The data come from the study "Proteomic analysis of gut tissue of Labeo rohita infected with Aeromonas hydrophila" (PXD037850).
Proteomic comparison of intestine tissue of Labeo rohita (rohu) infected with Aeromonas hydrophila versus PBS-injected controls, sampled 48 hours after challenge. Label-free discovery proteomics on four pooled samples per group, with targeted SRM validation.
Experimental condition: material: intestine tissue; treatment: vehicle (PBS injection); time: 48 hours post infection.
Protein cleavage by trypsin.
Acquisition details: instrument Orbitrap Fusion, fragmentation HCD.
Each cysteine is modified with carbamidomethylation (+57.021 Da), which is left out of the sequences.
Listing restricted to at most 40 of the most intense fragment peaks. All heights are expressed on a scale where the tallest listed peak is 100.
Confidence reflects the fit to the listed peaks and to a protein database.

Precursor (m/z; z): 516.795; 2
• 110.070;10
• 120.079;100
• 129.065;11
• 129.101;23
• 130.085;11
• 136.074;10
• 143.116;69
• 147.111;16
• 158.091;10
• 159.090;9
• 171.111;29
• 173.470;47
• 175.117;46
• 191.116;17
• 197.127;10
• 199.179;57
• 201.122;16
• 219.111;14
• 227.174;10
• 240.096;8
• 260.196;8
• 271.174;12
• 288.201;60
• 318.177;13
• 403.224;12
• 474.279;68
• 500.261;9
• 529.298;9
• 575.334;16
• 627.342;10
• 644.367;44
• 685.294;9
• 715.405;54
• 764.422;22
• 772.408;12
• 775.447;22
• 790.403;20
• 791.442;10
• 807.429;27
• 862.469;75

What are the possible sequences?
AVFAQIDLR
Confidence in the match: 99%

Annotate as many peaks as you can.
immonium F (120.079); a2 (143.116); y1-NH3 (158.091); b2 (171.111); y1 (175.117); FA-CO internal (191.116); FA internal (219.111); y2-NH3 (271.174); y2 (288.201); b3 (318.177); y3 (403.224); y5-NH3 (627.342); y5 (644.367); y6 (715.405); y7 (862.469)

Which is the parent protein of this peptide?
Plectin isoform X1 (ROHU_037084, A0A498M5E1), residues 1082 to 1090 (not unique: other genes encoding it, 1).

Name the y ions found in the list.
y1, y2, y3, y5, y6 and y7.

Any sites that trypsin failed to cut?
No.

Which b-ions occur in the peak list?
b2 and b3.